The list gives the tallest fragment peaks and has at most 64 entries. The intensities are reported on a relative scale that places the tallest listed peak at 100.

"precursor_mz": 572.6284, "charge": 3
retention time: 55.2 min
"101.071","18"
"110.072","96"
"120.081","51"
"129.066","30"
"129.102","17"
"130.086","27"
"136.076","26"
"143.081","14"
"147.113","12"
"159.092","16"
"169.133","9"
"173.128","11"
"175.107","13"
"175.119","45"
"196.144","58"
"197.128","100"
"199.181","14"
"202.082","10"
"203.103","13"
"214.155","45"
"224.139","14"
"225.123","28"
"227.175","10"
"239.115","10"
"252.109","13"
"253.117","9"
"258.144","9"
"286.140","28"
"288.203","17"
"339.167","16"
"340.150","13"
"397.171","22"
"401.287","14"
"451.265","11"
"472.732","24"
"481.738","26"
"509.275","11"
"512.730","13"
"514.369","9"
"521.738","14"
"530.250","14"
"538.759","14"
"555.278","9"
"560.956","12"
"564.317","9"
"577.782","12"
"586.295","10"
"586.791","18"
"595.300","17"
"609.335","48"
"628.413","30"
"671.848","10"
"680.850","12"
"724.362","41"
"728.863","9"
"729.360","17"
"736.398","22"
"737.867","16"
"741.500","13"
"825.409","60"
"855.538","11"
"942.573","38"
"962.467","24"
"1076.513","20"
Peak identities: [(175.12, "y1"), (288.20, "y2"), (451.27, "y3"), (609.34, "y5"), (724.36, "y6"), (825.41, "y7"), (962.47, "y8"), (481.74, "y8++"), (1076.51, "y9"), (538.76, "y9++"), (595.30, "y10++"), (737.87, "y13++"), (472.73, "y8-H2O++"), (530.25, "y9-NH3++"), (586.30, "y10-H2O++"), (586.79, "y10-NH3++"), (728.86, "y13-H2O++"), (729.36, "y13-NH3++"), (224.14, "b2-H2O"), (225.12, "b2-NH3"), (339.17, "b3-H2O"), (340.15, "b3-NH3"), (397.17, "b4-NH3"), (509.28, "b5-H2O"), (736.40, "b7-H2O"), (101.07, "a1"), (214.16, "a2"), (199.18, "internal LL-CO"), (227.18, "internal LL"), (239.12, "internal HT"), (252.11, "internal NH"), (286.14, "internal IN(+0.98)G"), (110.07, "Imm-H"), (136.08, "Imm-Y")]
Top candidate: QIN(+0.98)GLLNHTDSAYIR
Certainty: highly likely
Close rivals: none found
PTMs: deamidation on N3
Molecular formula: C74H118N22O25
Theoretical neutral mass: 1714.8638 Da
Mass error: -0.3 ppm
Matched intensity: 58%
Precursor neutral mass: 1714.863 Da
Residues the ladder does not order: Q1-I2, N3-L5, S11-A12

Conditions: Sample origin: Drosophila melanogaster. The proteins were cleaved with trypsin. Instrument: Q Exactive, HCD.